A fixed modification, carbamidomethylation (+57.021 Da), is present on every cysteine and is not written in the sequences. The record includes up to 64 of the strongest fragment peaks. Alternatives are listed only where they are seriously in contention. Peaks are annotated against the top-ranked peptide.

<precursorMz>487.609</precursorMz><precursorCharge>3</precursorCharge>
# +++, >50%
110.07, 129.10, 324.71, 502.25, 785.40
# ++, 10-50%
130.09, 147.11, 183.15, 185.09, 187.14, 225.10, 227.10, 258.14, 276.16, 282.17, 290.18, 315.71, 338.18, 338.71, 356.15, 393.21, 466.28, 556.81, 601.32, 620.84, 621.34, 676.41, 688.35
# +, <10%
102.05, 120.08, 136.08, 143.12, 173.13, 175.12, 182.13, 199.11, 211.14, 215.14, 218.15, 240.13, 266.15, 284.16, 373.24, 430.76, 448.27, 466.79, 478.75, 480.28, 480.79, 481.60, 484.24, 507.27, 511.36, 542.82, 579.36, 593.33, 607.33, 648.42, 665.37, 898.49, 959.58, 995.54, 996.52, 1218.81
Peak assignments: 102.05 -> Imm-E | 110.07 -> Imm-H | 129.10 -> y1-H2O | 130.09 -> y1-NH3 | 147.11 -> y1 | 183.15 -> internal-PL-CO | 185.09 -> internal-PS | 199.11 -> internal-PE-CO | 211.14 -> internal-PL | 225.10 -> b2 | 227.10 -> internal-PE | 258.14 -> y2-H2O | 266.15 -> internal-PSV-H2O | 276.16 -> y2 | 282.17 -> b5++ | 284.16 -> internal-PSV | 338.18 -> b3 | 338.71 -> b6++ | 356.15 -> internal-PEE | 393.21 -> y7++ | 430.76 -> b8++ | 448.27 -> b4-H2O | 466.28 -> b4 | 481.60 -> prec-H2O+++ | 484.24 -> y4-H2O | 502.25 -> y4 | 593.33 -> b11++ | 601.32 -> y5 | 648.42 -> a6 | 676.41 -> b6 | 688.35 -> y6 | 785.40 -> y7 | 898.49 -> y8 | 995.54 -> y9
Best candidate: HSLKPLPSVPEEK (99%)
Formula: C66H109N17O20; Calculated monoisotopic mass: 1459.8035 Da; Matched intensity: 74%; Protein: Serine/threonine-protein kinase PAK 2 (PAK2, Q13177); Residues: 35-47; Organism: Homo sapiens; Measured neutral mass: 1459.805 Da

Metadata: The sample under study is from Homo sapiens. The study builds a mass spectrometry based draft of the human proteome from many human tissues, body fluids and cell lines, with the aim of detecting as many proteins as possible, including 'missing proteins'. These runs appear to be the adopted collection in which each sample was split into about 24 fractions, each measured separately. Tandem mass spectra were obtained by HCD.